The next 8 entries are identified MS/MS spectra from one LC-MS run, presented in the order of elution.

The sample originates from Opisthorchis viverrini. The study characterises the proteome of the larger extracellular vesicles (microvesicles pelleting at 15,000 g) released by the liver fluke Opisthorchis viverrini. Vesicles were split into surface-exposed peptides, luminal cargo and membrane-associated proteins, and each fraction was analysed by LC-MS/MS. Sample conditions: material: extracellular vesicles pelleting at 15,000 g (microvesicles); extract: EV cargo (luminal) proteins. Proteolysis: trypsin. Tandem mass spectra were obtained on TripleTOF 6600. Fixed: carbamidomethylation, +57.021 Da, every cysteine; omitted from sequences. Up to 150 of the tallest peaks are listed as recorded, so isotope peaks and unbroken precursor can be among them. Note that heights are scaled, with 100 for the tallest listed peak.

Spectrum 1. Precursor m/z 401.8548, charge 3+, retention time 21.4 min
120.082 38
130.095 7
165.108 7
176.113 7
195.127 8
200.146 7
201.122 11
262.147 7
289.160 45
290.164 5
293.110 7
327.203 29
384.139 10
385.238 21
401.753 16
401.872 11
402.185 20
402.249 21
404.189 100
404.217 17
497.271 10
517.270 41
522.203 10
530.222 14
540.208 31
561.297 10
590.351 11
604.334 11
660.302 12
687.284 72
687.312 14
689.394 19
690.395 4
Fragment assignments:
289.160,y2 +NR
404.189,y3 +D
517.270,y4 +L
687.284,b5
522.203,b4-H2O
120.082,imm F
290.164,y2 M+1
Match: WHSEFLDNR (prob. 0.90)
Calculated mass: 1202.5469 Da

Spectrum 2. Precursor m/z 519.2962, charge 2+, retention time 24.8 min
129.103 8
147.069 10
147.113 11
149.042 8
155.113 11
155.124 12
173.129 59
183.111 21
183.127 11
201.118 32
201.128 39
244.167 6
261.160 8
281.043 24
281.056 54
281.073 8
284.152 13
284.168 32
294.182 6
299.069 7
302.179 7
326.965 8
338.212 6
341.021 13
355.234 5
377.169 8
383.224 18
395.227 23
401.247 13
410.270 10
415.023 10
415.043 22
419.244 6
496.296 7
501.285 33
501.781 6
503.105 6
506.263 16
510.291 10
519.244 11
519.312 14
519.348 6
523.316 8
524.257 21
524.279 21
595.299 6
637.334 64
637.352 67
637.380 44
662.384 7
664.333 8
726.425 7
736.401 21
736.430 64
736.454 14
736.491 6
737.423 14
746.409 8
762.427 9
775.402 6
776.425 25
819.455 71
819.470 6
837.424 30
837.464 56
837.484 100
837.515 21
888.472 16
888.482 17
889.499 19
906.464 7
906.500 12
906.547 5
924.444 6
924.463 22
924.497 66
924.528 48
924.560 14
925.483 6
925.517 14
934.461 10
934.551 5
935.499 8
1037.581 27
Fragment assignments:
147.113,y1 +K
294.182,y2 +F
395.227,y3 +T
524.279,y4 +E
637.352,y5 +I
736.430,y6 +V
837.464,y7 +T
419.244,y7++
924.497,y8 +S
401.247,b4
129.103,y1-H2O
506.263,y4-H2O
819.455,y7-H2O
906.500,y8-H2O
183.111,b2-H2O
383.224,b4-H2O
173.129,a2
510.291,prec-H2O++
Match: LSTVIETFK (prob. 0.99)
Calculated mass: 1036.5805 Da

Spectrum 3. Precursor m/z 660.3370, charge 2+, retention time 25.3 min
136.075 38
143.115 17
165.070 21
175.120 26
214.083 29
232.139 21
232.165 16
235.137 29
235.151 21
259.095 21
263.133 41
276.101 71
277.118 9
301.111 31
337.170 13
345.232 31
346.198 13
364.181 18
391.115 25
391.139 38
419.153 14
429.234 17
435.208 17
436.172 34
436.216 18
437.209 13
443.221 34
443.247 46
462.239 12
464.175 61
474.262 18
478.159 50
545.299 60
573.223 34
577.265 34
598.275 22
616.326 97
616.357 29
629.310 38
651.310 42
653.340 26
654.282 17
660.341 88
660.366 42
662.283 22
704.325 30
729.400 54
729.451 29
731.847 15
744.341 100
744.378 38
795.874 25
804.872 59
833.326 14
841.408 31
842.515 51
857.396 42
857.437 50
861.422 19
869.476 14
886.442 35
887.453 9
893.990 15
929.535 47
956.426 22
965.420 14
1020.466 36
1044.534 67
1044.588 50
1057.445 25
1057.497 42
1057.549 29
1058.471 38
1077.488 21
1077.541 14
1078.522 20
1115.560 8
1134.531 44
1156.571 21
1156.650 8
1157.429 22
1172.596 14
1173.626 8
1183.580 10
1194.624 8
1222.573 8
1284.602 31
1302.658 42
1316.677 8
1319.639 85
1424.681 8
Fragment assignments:
175.120,y1 +R
232.139,y2 +G
474.262,y4 +EI
545.299,y5 +A
842.515,y8 +LLA
929.535,y9 +S
1044.588,y10 +D
276.101,b2 +M[+15.9949]Q
478.159,b4 +DS
704.325,b6 +LL
573.223,b5-H2O
Match: M[+15.9949]QDSLLAAEIGR (prob. 0.99)
Calculated mass: 1318.6551 Da

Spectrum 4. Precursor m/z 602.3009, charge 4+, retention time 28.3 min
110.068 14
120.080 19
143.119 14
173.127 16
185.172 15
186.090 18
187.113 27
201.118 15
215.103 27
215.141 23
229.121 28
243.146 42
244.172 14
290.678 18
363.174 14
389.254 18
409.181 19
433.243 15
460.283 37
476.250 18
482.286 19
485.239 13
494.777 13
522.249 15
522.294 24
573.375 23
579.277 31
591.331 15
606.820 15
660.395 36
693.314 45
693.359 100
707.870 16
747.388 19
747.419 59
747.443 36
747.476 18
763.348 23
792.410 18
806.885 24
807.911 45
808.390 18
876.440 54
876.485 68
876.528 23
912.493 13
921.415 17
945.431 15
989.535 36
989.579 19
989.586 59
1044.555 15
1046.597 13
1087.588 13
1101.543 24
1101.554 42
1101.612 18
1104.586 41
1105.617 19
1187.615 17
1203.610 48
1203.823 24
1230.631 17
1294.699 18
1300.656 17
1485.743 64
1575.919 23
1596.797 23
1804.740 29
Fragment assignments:
1044.555,y9
1101.554,y10 +G
1300.656,y12 +AQ
707.870,y13++ +N
1485.743,y14 +A
807.911,y15++ +E
409.181,b4
792.410,b8
1596.797,y15-H2O
110.068,imm H
120.080,imm F
Match: HVGDLGNVEANAQGVAQHVFTDK (prob. 0.90)
Calculated mass: 2405.1724 Da

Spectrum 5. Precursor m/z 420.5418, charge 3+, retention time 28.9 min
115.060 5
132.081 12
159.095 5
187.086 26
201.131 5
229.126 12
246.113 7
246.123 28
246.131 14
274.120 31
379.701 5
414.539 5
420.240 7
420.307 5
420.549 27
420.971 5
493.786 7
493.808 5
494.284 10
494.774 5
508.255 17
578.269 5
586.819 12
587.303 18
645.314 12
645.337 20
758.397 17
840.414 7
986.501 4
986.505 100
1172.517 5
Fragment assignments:
508.255,y4
645.314,y5 +H
758.397,y6 +L
379.701,y6++
986.505,y8 +DL
274.120,b2 +SW
246.113,y4-NH3++
246.123,a2
414.539,prec-H2O+++
420.549,prec+++
159.095,imm W
Match: SWDLLHEGFR (prob. 0.90)
Calculated mass: 1258.6095 Da

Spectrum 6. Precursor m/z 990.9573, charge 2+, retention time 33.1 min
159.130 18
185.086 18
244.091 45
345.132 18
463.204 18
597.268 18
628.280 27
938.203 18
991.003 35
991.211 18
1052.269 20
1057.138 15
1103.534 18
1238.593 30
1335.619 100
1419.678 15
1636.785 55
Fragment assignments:
1238.593,y10
1335.619,y11 +P
1636.785,y14 +PGF
244.091,b2 +NE
628.280,b6-H2O
Match: NETPGFPTDEIEWNFGK (prob. 0.90)
Calculated mass: 1979.8901 Da

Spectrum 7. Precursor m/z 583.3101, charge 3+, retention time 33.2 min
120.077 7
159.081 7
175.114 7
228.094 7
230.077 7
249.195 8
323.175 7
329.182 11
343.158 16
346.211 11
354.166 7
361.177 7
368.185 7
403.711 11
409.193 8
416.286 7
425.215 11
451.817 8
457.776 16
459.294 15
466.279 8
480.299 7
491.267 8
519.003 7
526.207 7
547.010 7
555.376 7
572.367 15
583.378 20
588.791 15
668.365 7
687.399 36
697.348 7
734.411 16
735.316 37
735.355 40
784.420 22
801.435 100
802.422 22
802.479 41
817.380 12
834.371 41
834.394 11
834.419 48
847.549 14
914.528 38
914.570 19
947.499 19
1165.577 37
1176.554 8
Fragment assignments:
346.211,y3 +QAK
459.294,y4 +L
572.367,y5 +L
687.399,y6 +D
801.435,y7 +N
914.528,y8 +L
457.776,y8++
834.394,b7
947.499,b8 +L
1176.554,b10 +ND
588.791,b10++
329.182,y3-NH3
784.420,y7-NH3
817.380,b7-NH3
409.193,b7-NH3++
Match: TKEDFNVLNDLLQAK (prob. 0.90)
Calculated mass: 1746.9152 Da

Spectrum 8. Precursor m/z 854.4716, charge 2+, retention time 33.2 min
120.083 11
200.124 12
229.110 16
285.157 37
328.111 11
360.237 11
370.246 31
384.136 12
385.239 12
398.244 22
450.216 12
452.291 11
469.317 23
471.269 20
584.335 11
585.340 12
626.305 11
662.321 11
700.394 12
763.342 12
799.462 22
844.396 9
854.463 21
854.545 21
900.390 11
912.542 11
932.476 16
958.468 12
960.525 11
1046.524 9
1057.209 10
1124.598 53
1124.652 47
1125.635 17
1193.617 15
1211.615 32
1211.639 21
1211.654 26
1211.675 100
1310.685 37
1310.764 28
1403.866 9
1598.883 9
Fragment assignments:
700.394,y6
799.462,y7 +V
912.542,y8 +L
1211.654,y11 +SPD
285.157,b3 +LGN
398.244,b4 +L
584.335,b6 +VS
370.246,a4
Match: LGNLVSPDLVTVDLPR (prob. 0.90)
Calculated mass: 1706.9567 Da